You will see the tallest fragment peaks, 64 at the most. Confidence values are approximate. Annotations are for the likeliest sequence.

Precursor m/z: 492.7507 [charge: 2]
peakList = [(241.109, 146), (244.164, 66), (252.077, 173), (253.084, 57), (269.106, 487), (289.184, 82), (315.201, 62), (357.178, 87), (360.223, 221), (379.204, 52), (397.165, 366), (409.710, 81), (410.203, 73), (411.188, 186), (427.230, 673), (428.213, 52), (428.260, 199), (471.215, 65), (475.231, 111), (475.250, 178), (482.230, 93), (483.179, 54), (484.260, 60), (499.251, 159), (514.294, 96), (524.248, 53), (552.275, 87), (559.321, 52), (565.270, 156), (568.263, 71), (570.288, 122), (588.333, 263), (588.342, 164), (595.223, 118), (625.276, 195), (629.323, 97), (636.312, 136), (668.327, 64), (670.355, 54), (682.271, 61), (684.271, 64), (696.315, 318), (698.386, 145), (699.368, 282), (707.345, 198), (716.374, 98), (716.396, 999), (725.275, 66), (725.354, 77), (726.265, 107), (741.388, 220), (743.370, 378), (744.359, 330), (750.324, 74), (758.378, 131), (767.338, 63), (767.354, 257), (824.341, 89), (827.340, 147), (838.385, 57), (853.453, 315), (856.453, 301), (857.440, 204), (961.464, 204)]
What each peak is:
ion	m/z
y3 +AAK	289.18
y4 +A	360.22
y5 +D	475.25
y6 +I	588.33
y7 +Q	716.40
y8 +H	853.45
y8++	427.23
b2 +MH	269.11
b3 +Q	397.17
b5 +ID	625.28
b6 +A	696.32
b7 +A	767.35
b8 +A	838.39
y7-H2O	698.39
y7-NH3	699.37
b7-NH3	750.32
b8-NH3++	411.19
a2	241.11
internal-QID	357.18
internal-QIDA	428.21
Peptide matches: {"MHQIDAAAK": "99%"}
PTMs: none | Chemical formula: C41H69N13O13S | Monoisotopic mass: 983.4859 Da | Matched intensity: 50% | Backbone bonds with an ion: 8 of 8 | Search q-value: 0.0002 | Protein match: F420-non-reducing hydrogenase iron-sulfur subunit D domain-containing protein (NEF87_004619, A0ABY6I0I7) | Position in protein: 62-70 | Taxon: Candidatus Lokiarchaeum | Order not fixed by the main ion series: none
Probable second peptide in the scan: KLNDAQAPK [z=2] - y2 244.16, y3 315.20, y6 629.32, b6 670.36, b7 741.39, y7 743.37, y8 856.45

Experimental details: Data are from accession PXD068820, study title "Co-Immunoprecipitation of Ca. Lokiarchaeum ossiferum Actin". Source species: Candidatus Lokiarchaeum ossiferum. The sample: material: formaldehyde-crosslinked cell lysate; treatment: IgG beads (control); extract: immunoprecipitation, on-bead digest. Peptides were produced with trypsin as the protease. Run on timsTOF HT.